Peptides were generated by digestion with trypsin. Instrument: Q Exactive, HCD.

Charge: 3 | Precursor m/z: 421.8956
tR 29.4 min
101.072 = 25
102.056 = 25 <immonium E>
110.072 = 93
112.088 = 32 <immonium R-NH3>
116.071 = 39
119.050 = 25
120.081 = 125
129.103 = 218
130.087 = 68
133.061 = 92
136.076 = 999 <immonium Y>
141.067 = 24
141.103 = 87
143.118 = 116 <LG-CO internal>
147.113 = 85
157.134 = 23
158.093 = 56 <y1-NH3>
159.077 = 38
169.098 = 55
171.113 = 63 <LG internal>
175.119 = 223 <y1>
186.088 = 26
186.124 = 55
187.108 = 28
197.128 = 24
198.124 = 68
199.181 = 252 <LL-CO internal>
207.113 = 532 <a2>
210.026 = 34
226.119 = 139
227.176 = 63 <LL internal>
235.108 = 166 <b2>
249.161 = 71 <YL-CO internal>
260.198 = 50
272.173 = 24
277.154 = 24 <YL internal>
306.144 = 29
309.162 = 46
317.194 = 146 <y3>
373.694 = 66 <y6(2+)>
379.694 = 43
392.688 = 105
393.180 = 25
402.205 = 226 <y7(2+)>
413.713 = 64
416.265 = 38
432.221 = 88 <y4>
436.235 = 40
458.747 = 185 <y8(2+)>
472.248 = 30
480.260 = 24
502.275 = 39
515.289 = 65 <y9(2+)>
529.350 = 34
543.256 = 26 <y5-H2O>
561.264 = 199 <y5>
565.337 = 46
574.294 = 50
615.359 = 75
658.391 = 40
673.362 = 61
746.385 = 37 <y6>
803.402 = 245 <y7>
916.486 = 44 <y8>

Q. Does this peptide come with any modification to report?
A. Yes, it carries carbamidomethylation on K6.

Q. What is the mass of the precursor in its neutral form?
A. In daltons, 1262.665, from (m/z − 1.00728) × 3.

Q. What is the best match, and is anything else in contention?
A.
#1 AYLLGK[Carbamidomethyl]EDAAR - highly likely, 90%

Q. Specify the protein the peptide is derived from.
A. Sequestosome-1 (SQSTM1, Q13501, Homo sapiens), residues 8 to 18.

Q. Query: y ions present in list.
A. y1, y3, y4, y5, y6, y7, y8 and y9.

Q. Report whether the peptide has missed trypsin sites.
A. The peptide contains none.